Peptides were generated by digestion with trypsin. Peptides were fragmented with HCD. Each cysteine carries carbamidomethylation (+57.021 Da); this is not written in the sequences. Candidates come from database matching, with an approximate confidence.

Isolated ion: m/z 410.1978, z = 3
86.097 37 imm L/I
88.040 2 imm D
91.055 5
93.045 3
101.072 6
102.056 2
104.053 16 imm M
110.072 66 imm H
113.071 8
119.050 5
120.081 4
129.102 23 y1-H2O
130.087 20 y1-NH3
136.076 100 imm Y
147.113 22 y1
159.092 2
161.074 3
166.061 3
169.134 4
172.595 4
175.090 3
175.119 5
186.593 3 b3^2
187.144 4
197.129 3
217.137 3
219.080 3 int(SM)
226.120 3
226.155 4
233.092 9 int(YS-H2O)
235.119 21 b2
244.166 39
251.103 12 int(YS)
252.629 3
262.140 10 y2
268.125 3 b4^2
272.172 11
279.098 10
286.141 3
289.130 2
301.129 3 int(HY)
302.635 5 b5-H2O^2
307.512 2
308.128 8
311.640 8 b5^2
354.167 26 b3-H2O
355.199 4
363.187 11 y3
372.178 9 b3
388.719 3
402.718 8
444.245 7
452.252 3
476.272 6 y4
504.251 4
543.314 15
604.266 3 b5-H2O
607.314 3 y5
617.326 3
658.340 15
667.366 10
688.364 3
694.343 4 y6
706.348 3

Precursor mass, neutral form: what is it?
Evaluating 3 × (m/z − 1.00728) gives 1227.572 Da.

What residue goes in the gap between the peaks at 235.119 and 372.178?
That is a gap of 137.059, so it matches histidine (H) (residue mass 137.059).

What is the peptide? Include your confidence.
1. HPHYSMLTDK [99%]

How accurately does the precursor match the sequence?
The calculated m/z is 410.1975, so the error is +0.8 ppm.